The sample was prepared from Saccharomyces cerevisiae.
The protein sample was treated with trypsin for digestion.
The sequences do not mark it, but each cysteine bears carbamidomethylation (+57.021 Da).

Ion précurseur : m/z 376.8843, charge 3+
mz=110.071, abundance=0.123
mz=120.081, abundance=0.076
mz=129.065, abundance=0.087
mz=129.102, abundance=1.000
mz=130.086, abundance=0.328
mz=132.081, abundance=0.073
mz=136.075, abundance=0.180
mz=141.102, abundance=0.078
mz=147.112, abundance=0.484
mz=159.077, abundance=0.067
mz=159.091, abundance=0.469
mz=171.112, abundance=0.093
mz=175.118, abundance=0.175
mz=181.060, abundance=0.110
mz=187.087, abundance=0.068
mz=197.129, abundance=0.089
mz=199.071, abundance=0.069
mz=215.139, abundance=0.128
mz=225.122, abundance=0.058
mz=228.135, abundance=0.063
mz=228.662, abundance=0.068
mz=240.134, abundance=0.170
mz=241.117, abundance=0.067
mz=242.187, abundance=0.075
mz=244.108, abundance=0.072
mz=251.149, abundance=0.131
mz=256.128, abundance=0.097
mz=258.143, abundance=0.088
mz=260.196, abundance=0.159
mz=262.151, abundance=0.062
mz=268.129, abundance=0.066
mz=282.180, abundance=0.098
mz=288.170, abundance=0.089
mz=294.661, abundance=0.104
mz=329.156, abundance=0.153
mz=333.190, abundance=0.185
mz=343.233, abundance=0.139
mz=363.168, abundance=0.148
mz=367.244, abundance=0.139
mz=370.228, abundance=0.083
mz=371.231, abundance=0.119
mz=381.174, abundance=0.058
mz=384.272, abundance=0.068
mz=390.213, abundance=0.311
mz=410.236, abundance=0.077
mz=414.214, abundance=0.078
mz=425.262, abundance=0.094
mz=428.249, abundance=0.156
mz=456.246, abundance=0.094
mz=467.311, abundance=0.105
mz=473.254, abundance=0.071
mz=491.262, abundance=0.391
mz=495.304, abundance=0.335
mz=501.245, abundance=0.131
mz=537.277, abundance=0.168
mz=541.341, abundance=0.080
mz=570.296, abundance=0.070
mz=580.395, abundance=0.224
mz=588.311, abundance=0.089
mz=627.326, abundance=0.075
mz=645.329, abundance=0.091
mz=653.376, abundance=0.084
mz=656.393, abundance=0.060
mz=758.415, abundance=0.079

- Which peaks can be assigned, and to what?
  y(1) +K: 147.112
y(2) +W: 333.190
y(3) +G: 390.213
y(4) +T: 491.262
y(5) +P: 588.311
y(5)++: 294.661
y(6) +G: 645.329
y(7) +L: 758.415
b(2) +IK: 242.187
b(3) +E: 371.231
b(5) +LG: 541.341
b(7)++ +PT: 370.228
y(1)-H2O: 129.102
y(1)-NH3: 130.086
y(4)-H2O: 473.254
y(5)-H2O: 570.296
y(6)-H2O: 627.326
a(3): 343.233
internal-GPT: 256.128
internal-KELG: 428.249
imm. W: 159.091

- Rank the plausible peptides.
  IKELGPTGWK, 99%

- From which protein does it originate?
  Large ribosomal subunit protein bL28m (MRPL24, P36525), residues 144 to 153.